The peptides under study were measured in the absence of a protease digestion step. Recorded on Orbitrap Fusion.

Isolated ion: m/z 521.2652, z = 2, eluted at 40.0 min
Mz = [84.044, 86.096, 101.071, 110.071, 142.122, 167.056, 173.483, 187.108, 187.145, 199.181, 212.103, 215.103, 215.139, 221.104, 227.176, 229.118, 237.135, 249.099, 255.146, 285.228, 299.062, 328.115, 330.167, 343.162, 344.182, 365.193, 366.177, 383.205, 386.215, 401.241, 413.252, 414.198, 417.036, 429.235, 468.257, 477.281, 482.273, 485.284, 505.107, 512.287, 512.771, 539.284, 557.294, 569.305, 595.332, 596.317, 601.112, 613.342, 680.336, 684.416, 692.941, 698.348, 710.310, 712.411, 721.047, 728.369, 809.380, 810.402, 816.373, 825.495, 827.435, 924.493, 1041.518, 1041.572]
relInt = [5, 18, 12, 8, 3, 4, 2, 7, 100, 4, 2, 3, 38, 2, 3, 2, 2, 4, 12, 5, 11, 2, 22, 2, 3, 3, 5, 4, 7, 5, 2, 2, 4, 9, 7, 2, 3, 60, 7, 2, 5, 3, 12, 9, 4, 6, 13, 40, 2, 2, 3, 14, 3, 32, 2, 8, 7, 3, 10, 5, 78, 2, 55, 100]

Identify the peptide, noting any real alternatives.
TLEESVQHV
Estimated confidence: 0.99

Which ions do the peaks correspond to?
255.15 y2, 383.21 y3, 482.27 y4, 569.31 y5, 698.35 y6, 414.20 y7^2, 215.14 b2, 344.18 b3, 237.14 y2-18, 365.19 y3-18, 366.18 y3-17, 680.34 y6-18, 809.38 y7-18, 187.15 a2, 1041.52 precursor, 84.04 imm E-18, 86.10 imm L/I, 101.07 imm Q, 110.07 imm H
Probable second peptide in the scan: TLDVQPNRV, charge 2, m/z 521.29; its peaks: 330.17 b3, 429.24 b4, 485.28 y4, 557.29 b5, 613.34 y5, 712.41 y6, 827.44 y7, 924.49 b8